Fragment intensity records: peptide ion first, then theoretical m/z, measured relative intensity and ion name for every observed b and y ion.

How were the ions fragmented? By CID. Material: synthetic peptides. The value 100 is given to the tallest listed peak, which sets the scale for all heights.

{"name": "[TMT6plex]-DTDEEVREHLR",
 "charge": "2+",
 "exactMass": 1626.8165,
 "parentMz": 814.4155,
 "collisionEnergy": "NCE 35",
 "mz": [642.321,561.272,1067.559,534.283,727.360,425.262,345.197,690.314,1453.712,1203.569,446.245,1283.634,554.305,938.517,819.357,1074.526,405.241,710.406,670.818,809.474,918.425,1182.586,469.762,591.797,288.203,602.288,1340.628],
 "intensity": [100,73,42,28,26,19,17,17,17,16,13,10,9,8,7,6,5,4,3,3,3,3,2,2,1,1,1],
 "ann": ["y10²⁺","b3","y8","y8²⁺","b10²⁺","y3","b1","b4","b10","b8","b2","y10","y4","y7","b5","b7","y6²⁺","y5","b9²⁺","y6","b6","y9","y7²⁺","y9²⁺","y2","b8²⁺","b9"]}

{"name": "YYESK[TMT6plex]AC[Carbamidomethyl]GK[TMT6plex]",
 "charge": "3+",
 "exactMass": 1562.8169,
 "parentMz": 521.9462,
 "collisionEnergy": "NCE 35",
 "mz": [486.255,433.297,554.831,619.352,664.365,593.328,511.315,566.271,450.737,327.134,456.177,594.781,332.686,376.276,297.168,900.466,700.884,543.209,971.504],
 "intensity": [100,76,75,74,71,59,54,53,51,28,28,22,14,11,8,7,6,4,3],
 "ann": ["b6²⁺","y2","y6²⁺","y7²⁺","y4","y3","y5²⁺","b7²⁺","b5²⁺","b2","b3","b8²⁺","y4²⁺","y1","y3²⁺","b5","y8²⁺","b4","b6"]}

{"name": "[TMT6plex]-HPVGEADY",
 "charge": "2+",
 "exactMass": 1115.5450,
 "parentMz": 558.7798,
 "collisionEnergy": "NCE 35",
 "mz": [468.243,410.729,367.229,750.330,749.414,820.451,563.350,368.145,297.108,935.478,182.081,464.282,620.372,310.690,497.188],
 "intensity": [100,23,22,18,13,8,7,5,4,4,3,3,3,2,1],
 "ann": ["b7²⁺","b6²⁺","b1","y7","b5","b6","b3","y3","y2","b7","y1","b2","b4","b4²⁺","y4"]}

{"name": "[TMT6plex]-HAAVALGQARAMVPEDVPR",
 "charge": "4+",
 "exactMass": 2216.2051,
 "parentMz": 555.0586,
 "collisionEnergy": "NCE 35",
 "mz": [753.432,713.367,356.685,703.898,712.362,638.378,340.208,769.909,502.624,805.428,304.690,425.261,469.601,684.856,679.409,396.750,425.921,509.303,486.267,537.287,620.827,371.240,524.809,534.975,608.372,615.310,406.219,489.290,585.308,255.155,438.266,513.608,602.859,616.331,617.668,854.962,402.242,475.914,649.354,681.705,811.431,272.172,367.229,414.220,471.739,507.258,570.310,577.989],
 "intensity": [100,73,54,53,42,30,27,16,15,14,13,11,11,11,10,9,9,9,7,6,6,5,5,5,5,5,4,4,4,3,3,3,3,3,3,3,2,2,2,2,2,1,1,1,1,1,1,1],
 "ann": ["b13²⁺","y13²⁺","y6²⁺","b12²⁺","y6","b11²⁺","b5²⁺","y14²⁺","b13³⁺","y15²⁺","b4²⁺","b7²⁺","b12³⁺","y12²⁺","b5","b6²⁺","b11³⁺","b3","y4","y15³⁺","y11²⁺","y3","b9²⁺","b14³⁺","b4","y5","y7²⁺","b8²⁺","y10²⁺","b3²⁺","b2","y14³⁺","b10²⁺","b16³⁺","y18³⁺","y16²⁺","b10³⁺","y13³⁺","b17³⁺","b18³⁺","y7","y2","b1","y11³⁺","y8²⁺","y9²⁺","y16³⁺","b15³⁺"]}

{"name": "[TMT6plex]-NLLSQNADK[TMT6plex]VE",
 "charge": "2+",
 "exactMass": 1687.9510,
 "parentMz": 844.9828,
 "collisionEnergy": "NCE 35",
 "mz": [1085.579,771.456,604.387,721.922,1119.584,457.297,657.413,570.381,344.213,1232.668,904.494,790.451,785.472,899.515,719.414,1345.752,970.552,1032.552,616.838,673.380,516.780,1442.837],
 "intensity": [100,99,97,97,52,49,48,40,27,26,21,16,14,13,12,11,9,7,4,2,1,1],
 "ann": ["b8","b10²⁺","y3","b9²⁺","y8","b2","b4","b3","b1","y9","y6","y5","b5","b6","y4","y10","b7","y7","y9²⁺","y10²⁺","y7²⁺","b9"]}

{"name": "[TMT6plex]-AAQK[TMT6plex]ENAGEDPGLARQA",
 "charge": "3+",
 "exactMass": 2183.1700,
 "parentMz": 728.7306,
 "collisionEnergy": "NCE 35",
 "mz": [712.410,736.891,679.377,1013.501,550.827,586.345,493.805,615.357,813.928,870.470,842.944,942.492,429.284,500.303,542.773,664.315,827.437,1084.538,301.207,372.244,905.989,906.974],
 "intensity": [100,91,23,14,11,8,5,5,4,4,3,3,2,2,2,2,2,2,1,1,1,1],
 "ann": ["y7","b10²⁺","b9²⁺","y10","b6²⁺","b7²⁺","b5²⁺","y6","b12²⁺","b13²⁺","y14²⁺","y16²⁺","b4²⁺","b3","y11²⁺","y13²⁺","y8","y11","b1","b2","b14²⁺","y15²⁺"]}

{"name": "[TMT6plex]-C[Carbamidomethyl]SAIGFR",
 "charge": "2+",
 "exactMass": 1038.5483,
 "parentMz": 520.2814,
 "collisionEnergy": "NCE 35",
 "mz": [718.376,661.354,865.444,548.270,650.362,492.293,175.119,390.201,379.209,477.233,563.330,322.187,246.650,282.169],
 "intensity": [100,95,62,56,46,33,30,30,24,17,13,5,2,1],
 "ann": ["b5","b4","b6","b3","y6","y4","y1","b1","y3","b2","y5","y2","y4²⁺","y5²⁺"]}